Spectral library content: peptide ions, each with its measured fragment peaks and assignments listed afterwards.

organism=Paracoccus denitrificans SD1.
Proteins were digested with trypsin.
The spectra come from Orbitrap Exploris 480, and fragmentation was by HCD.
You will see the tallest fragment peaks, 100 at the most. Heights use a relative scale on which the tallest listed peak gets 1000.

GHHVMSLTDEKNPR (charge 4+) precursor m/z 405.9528
120.08; 751
129.07; 61
129.10; 885
130.05; 57
136.08; 74
149.02; 62
155.12; 59
167.09; 97 = a2
173.13; 751 = int(SL-28)
175.12; 730 = y1
180.62; 901
185.16; 77
195.09; 304 = b2
197.13; 64 = int(LT-18)
201.12; 464 = int(SL)
209.14; 67 = int(HV-28)
215.14; 56 = int(LT)
217.08; 223 = int(TD)
222.13; 57
230.13; 53
231.11; 403
233.17; 65
237.14; 110 = int(HV)
238.13; 232
240.13; 289
243.63; 278
255.14; 53 = y2-17
257.66; 103 = y4^2
258.12; 74
272.17; 859 = y2
280.64; 50
284.16; 61
287.67; 59
313.17; 799 = y5-18^2
314.14; 770 = b3-18
322.18; 418 = y5^2
325.15; 110 = b6^2
332.15; 990 = b3
343.18; 59
344.17; 62
344.50; 87
358.69; 78
360.23; 402
367.69; 108
368.71; 67
369.19; 81 = y3-17
378.53; 241
379.70; 57 = y6^2
381.69; 80 = b7^2
386.22; 1000 = y3
387.69; 83
388.19; 176
393.19; 57
401.70; 230 = precursor-17^4
401.95; 208
402.19; 234
402.68; 49
403.22; 75 = a4
416.55; 90
416.88; 112
417.20; 77
423.20; 103 = b8-18^2
430.22; 509 = y7^2
431.21; 812 = b4
444.22; 57
446.19; 59
449.90; 101
451.23; 62
451.72; 83
458.24; 60
470.24; 81
470.74; 95
475.26; 693
478.75; 435
486.76; 247 = y8^2
489.72; 63 = b9^2
501.75; 56
514.31; 226 = y4
515.75; 112
516.24; 247
521.27; 106 = y9-18^2
526.77; 56
527.28; 59
530.28; 641 = y9^2
535.29; 224
562.26; 101 = b5
567.29; 84
574.33; 283
595.80; 69
596.30; 78
601.29; 59
624.32; 91
631.27; 78 = b6-18
643.35; 343 = y5
645.34; 51
649.29; 213 = b6
703.38; 193
758.38; 227 = y6
802.44; 75
859.43; 383 = y7
Probability: 99%

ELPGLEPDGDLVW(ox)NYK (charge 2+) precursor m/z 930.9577
129.10; 48 = y1-18
130.09; 33 = y1-17
135.84; 48
135.95; 30
136.08; 101 = immonium Y
143.12; 51 = int(GL-28)
147.11; 56 = y1
155.08; 298 = int(PG)
159.08; 33
171.11; 54 = int(GL)
172.11; 50
175.12; 85
185.13; 20
197.13; 62
215.14; 238 = a2
240.17; 165
242.15; 94
243.13; 147 = b2
258.14; 155
268.17; 429 = int(LPG)
286.18; 39
299.11; 57
300.15; 51 = int(GLE)
310.18; 70 = y2
339.20; 68
351.20; 71
357.21; 53
369.21; 182 = a4
371.23; 40
379.20; 133 = b4-18
385.13; 51 = int(PDGD)
397.21; 1000 = b4
424.22; 92 = y3
464.29; 47
472.29; 198
498.22; 54 = int(PDGDL)
505.24; 20
510.29; 51 = b5
526.25; 36
569.29; 40
571.35; 32
591.26; 96
597.29; 75 = int(PDGDLV)
608.28; 629 = y4-18
611.34; 39 = a6
611.79; 54 = y10^2
626.29; 185 = y4
627.29; 49
639.33; 60 = b6
642.39; 34
725.37; 60 = y5
726.34; 45
771.44; 48
781.33; 67
799.36; 59
800.89; 65 = y14-18^2
801.38; 75 = y14-17^2
806.37; 20
809.89; 389 = y14^2
810.39; 467 = y14^2+i
831.94; 277
838.45; 96 = y6
884.52; 59
894.42; 52
924.83; 62
925.16; 94
925.49; 80
955.55; 48
965.49; 34
993.48; 181
995.52; 58
1010.49; 147 = y8
1035.44; 43
1042.60; 78
1076.48; 30
1080.10; 36
1080.59; 32
1110.58; 39
1125.52; 43 = y9
1164.48; 64
1173.63; 83
1195.57; 41
1204.56; 196 = y10-18
1222.57; 947 = y10
1222.86; 20
1236.64; 20
1237.66; 42
1302.67; 59
1327.53; 98
1328.54; 100
1333.61; 76 = y11-18
1351.62; 134 = y11
1366.71; 33
1389.71; 154
1464.70; 38 = y12
1488.79; 37
1490.60; 114
1521.72; 92 = y13
1618.77; 84 = y14
1619.76; 96
Probability: 90%

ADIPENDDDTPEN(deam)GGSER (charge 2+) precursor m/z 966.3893
175.12; 69 = y1
187.07; 33 = b2
199.11; 74 = int(TP)
227.10; 192 = int(PE)
272.16; 12 = a3
300.16; 52 = b3
304.16; 10 = y2
320.84; 10
341.15; 63 = int(PEN)
354.17; 10
391.20; 15 = y3
448.22; 35 = y4
456.17; 139 = int(PEND)
460.13; 11 = int(NDDD)
505.24; 341 = y5
526.25; 15 = b5
571.20; 103 = int(PENDD)
602.25; 19 = y6-18
620.26; 236 = y6
653.35; 13
661.81; 12
668.22; 15
669.20; 14
686.23; 137 = int(PENDDD)
710.46; 11
734.70; 13
741.25; 13
749.30; 18 = y7
752.24; 17
769.27; 50
770.26; 38
787.28; 93
798.81; 20
799.30; 57
807.81; 140 = y15-18^2
808.31; 173 = y15-17^2
816.31; 12
816.82; 1000 = y15^2
816.98; 16
828.34; 19 = y8-18
846.36; 672 = y8
864.85; 12 = y16-17^2
873.36; 81 = y16^2
900.84; 12
901.34; 21
947.41; 201 = y9
973.35; 16
1013.37; 17
1062.43; 111 = y10
1086.43; 15 = b10
1128.40; 42
1177.46; 116 = y11
1292.48; 105 = y12
1406.52; 181 = y13
1535.57; 94 = y14
1632.63; 262 = y15
Probability: 99%

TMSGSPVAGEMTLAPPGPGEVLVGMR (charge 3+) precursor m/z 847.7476
175.12; 59 = y1
185.16; 11
187.07; 13 = int(GE)
197.13; 16 = int(PV)
205.10; 64 = a2
233.10; 47 = b2
233.16; 19
252.13; 24 = int(PPG)
258.11; 21 = int(AGE)
261.16; 25
283.14; 14
288.20; 17
310.21; 11
311.13; 12
329.15; 15 = int(SGSP)
363.18; 20 = y3
370.17; 12
380.16; 16
388.18; 15
398.17; 37
401.29; 18
416.18; 22
446.17; 17
454.23; 25 = int(PVAGE)
462.25; 15 = y4
464.18; 15 = b5
479.26; 31 = y9^2
507.77; 13 = y10^2
529.28; 33
529.35; 13
529.79; 18
545.27; 12
554.28; 33
556.30; 121 = y11^2
563.28; 19
566.24; 27
575.25; 13
575.33; 17 = y5
585.27; 26 = int(PVAGEM)
594.29; 14
600.38; 23
603.81; 27
604.83; 1000 = y12^2
612.29; 15
642.29; 16 = b7-18
660.30; 17 = b7
668.30; 27
674.41; 23 = y6
686.32; 26
707.37; 13
710.38; 19
713.33; 19 = b8-18
725.38; 26
728.44; 59
729.44; 18
731.34; 18 = b8
778.41; 19
791.44; 11
796.42; 27
799.40; 11
816.36; 14
843.47; 57
860.47; 17 = y8
863.43; 11
867.46; 23
870.44; 15
899.39; 33 = b10-18
917.40; 51 = b10
940.48; 12 = y9-17
941.48; 17 = y19^2
957.52; 64 = y9
958.50; 358
1012.47; 15
1014.54; 73 = y10
1030.46; 16
1039.54; 15 = y21^2
1048.45; 18 = b11
1057.56; 189
1083.51; 11
1089.53; 11
1101.53; 14
1107.54; 41
1111.59; 176 = y11
1125.55; 27
1131.48; 69 = b12-18
1149.49; 29 = b12
1170.65; 70
1180.67; 14
1190.63; 18 = y12-18
1192.62; 14
1206.62; 27
1208.65; 415 = y12
1224.62; 34
1244.57; 11 = b13-18
1279.68; 44 = y13
1315.61; 19 = b14-18
1316.59; 17
1317.72; 90
1333.61; 18 = b14
1371.71; 20
Probability: 90%